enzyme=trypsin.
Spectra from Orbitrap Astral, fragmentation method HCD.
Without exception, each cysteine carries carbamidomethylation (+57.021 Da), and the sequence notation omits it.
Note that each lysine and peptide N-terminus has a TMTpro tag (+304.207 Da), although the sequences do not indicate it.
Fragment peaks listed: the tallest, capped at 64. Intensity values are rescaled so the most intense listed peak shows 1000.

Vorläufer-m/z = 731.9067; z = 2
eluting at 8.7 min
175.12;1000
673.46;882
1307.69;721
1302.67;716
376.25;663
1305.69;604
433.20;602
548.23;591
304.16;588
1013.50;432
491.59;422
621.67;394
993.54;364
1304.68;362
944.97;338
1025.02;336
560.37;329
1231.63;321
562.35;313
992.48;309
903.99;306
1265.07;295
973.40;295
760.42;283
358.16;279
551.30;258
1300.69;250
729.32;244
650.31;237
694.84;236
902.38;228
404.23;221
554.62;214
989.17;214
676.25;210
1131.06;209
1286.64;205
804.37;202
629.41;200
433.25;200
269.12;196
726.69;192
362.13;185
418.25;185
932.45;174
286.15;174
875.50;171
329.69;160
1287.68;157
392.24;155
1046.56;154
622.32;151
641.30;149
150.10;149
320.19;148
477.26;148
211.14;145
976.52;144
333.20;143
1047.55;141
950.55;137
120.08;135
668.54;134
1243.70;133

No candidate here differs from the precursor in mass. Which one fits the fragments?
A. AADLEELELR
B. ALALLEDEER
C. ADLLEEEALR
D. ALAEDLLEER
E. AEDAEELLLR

Option B.

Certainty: 0.99
Labelled peaks: 175.12 = y1, 286.15 = y2-H2O, 304.16 = y2, 358.16 = int(LED), 376.25 = b1, 433.20 = y3, 548.23 = y4, 560.37 = b3, 673.46 = b4